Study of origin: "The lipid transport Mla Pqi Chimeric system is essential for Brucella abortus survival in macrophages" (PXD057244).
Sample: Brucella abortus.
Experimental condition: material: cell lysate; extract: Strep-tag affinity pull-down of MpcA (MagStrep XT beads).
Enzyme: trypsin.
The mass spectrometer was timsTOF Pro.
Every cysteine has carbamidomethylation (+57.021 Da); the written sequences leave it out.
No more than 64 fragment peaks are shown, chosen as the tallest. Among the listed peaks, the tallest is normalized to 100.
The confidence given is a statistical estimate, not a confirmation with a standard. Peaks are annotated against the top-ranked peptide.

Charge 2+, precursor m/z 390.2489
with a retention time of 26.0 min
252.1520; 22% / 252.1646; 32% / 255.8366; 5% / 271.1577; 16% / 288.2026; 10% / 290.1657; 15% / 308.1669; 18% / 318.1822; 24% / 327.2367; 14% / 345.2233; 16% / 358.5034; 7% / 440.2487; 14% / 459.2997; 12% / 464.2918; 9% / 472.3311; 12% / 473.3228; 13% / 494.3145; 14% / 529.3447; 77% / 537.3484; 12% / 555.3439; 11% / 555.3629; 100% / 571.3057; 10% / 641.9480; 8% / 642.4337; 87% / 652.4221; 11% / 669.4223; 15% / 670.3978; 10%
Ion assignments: [(288.2026, "y2"), (472.3311, "y4"), (529.3447, "y5"), (642.4337, "y6"), (308.1669, "b3"), (290.1657, "b3-H2O")]
Possible identities:
1. HLGIALR [very strong, 98%]
Mods: none
Explained intensity: 37%
Backbone bonds with an ion: 4 of 6
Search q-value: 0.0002
Precursor neutral mass: 778.483 Da